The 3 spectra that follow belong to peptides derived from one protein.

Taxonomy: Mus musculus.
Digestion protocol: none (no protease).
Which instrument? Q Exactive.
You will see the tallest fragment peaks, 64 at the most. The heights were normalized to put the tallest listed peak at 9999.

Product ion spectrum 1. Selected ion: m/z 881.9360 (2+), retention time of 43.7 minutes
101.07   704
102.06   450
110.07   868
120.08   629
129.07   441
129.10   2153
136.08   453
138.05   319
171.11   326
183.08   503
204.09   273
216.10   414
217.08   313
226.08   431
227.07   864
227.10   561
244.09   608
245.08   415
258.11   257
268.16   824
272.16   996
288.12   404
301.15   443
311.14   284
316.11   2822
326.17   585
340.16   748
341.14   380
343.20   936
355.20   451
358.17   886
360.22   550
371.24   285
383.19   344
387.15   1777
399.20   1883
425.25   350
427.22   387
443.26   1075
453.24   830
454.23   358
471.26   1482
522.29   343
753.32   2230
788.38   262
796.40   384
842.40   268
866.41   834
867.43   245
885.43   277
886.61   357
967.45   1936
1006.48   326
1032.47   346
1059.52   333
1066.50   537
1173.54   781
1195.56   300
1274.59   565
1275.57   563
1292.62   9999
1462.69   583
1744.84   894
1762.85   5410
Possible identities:
1) AQTGLPEVTIGKC[Carbamidomethyl]SSNT [99%]
Fragment assignments: 101.07 is imm Q; 102.06 is y1-H2O+; 171.11 is GL internal; 183.08 is b2-NH3+; 216.10 is y2-H2O+; 217.08 is y2-NH3+; 227.10 is PE internal; 268.16 is GLP internal; 272.16 is TGL internal; 301.15 is b3+; 326.17 is PEV internal; 340.16 is b4-H2O+; 341.14 is b4-NH3+; 358.17 is b4+; 427.22 is PEVT internal; 443.26 is a5+; 453.24 is b5-H2O+; 454.23 is b5-NH3+; 471.26 is b5+; 753.32 is y7+; 866.41 is y8+; 967.45 is y9+; 1066.50 is y10+; 1195.56 is y11+; 1274.59 is y12-H2O+; 1292.62 is y12+; 1762.85 is precursor+

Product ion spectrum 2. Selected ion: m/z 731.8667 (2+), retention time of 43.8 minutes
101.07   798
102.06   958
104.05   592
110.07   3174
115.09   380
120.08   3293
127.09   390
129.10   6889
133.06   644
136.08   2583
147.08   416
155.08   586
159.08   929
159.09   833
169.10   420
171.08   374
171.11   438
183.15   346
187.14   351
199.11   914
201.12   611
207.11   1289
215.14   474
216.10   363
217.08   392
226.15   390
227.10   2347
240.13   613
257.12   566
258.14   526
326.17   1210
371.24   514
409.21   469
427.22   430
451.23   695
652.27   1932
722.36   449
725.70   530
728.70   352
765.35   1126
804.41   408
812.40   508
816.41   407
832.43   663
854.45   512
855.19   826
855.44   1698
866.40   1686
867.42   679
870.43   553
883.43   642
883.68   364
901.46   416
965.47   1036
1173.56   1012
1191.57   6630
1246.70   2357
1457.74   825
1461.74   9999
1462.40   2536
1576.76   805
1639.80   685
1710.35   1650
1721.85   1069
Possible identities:
1) TGLPEVTIGKC[Carbamidomethyl]SSN [99%]
Fragment assignments: 102.06 is imm E; 133.06 is y1+; 159.08 is b2+; 652.27 is y6+; 765.35 is y7+; 866.40 is y8+; 965.47 is y9+; 1173.56 is y11-H2O+; 1191.57 is y11+

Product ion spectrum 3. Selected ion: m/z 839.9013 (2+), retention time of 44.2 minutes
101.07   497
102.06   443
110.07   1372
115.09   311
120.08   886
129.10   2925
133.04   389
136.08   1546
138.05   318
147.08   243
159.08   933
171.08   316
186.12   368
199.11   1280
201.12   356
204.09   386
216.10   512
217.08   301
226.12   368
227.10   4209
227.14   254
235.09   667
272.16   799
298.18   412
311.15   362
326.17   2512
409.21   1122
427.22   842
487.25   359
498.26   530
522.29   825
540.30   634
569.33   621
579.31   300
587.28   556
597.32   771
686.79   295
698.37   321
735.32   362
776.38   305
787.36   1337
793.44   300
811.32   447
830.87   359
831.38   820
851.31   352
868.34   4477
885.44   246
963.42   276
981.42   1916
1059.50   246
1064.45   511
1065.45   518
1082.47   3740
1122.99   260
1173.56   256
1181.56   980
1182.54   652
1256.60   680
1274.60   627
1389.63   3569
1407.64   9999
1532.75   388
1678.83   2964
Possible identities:
1) TGLPEVTIGKC[Carbamidomethyl]SSNTD [99%]
Fragment assignments: 102.06 is imm E; 133.04 is imm C(cam); 159.08 is b2+; 186.12 is GK internal; 199.11 is PE-CO internal; 201.12 is VT internal; 216.10 is NT internal; 217.08 is y2-H2O+; 227.10 is PE internal; 235.09 is y2+; 272.16 is b3+; 326.17 is PEV internal; 427.22 is PEVT internal; 498.26 is b5+; 540.30 is PEVTI internal; 569.33 is a6+; 579.31 is b6-H2O+; 597.32 is b6+; 698.37 is b7+; 793.44 is b8-H2O+; 811.32 is y7+; 831.38 is precursor-NH3++; 851.31 is y8-NH3+; 868.34 is y8+; 963.42 is y9-H2O+; 981.42 is y9+; 1064.45 is y10-H2O+; 1065.45 is y10-NH3+; 1082.47 is y10+; 1181.56 is y11+; 1389.63 is y13-H2O+; 1407.64 is y13+

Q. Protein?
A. BPI fold-containing family A member 2 (Bpifa2, P07743).

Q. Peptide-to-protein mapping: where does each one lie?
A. AQTGLPEVTIGKCSSNT (149-165), TGLPEVTIGKCSSN (151-164), TGLPEVTIGKCSSNTD (151-166).

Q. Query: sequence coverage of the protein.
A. The covered part amounts to 18 of 235 residues (8%).